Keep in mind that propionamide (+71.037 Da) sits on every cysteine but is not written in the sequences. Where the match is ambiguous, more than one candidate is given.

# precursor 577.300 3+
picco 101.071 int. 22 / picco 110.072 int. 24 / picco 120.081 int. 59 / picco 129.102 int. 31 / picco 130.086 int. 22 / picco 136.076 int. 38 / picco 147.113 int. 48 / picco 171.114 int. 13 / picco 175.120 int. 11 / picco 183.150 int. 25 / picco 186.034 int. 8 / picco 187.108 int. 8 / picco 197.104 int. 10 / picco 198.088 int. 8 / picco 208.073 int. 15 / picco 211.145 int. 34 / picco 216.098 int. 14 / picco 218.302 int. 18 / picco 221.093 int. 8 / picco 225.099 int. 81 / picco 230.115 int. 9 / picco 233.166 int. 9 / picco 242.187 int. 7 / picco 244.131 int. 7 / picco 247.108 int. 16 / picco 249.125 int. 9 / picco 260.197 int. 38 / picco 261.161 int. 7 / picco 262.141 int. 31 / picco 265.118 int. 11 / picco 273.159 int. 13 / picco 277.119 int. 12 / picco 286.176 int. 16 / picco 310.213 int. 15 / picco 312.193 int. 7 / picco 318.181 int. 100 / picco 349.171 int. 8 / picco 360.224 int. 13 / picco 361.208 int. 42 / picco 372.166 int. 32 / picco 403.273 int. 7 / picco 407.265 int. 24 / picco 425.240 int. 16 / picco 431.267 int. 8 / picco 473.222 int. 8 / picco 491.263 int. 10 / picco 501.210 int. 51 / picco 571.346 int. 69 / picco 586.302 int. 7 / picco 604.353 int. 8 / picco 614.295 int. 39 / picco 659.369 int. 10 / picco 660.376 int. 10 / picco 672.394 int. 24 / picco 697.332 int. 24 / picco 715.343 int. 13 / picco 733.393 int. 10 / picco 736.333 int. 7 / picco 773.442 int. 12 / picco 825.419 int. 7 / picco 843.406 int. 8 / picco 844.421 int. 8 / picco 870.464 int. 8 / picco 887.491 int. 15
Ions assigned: 147.113 -> y1; 262.141 -> y2; 361.208 -> y3; 571.346 -> y5; 286.176 -> y5^2; 672.394 -> y6; 773.442 -> y7; 887.491 -> y8; 225.099 -> b2; 372.166 -> b3; 501.210 -> b4; 614.295 -> b5; 715.343 -> b6; 843.406 -> b7; 129.102 -> y1-H2O; 130.086 -> y1-NH3; 244.131 -> y2-H2O; 870.464 -> y8-NH3; 697.332 -> b6-H2O; 349.171 -> b6-H2O^2; 197.104 -> a2; 586.302 -> a5; 183.150 -> int. PI-CO; 198.088 -> int. NT-H2O; 211.145 -> int. PI; 216.098 -> int. NT; 230.115 -> int. TQ; 249.125 -> int. FE-CO; 277.119 -> int. FE; 310.213 -> int. PIV; 312.193 -> int. TPI; 425.240 -> int. PIVD; 101.071 -> immonium Q; 110.072 -> immonium H; 120.081 -> immonium F
Proposed peptides:
1. SHFELTQNTTPIVDK - 99%
Elemental formula: C76H120N20O26
Backbone bonds with an ion: 12 of 14
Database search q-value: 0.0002

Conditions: Protease: trypsin. Instrument: Q Exactive.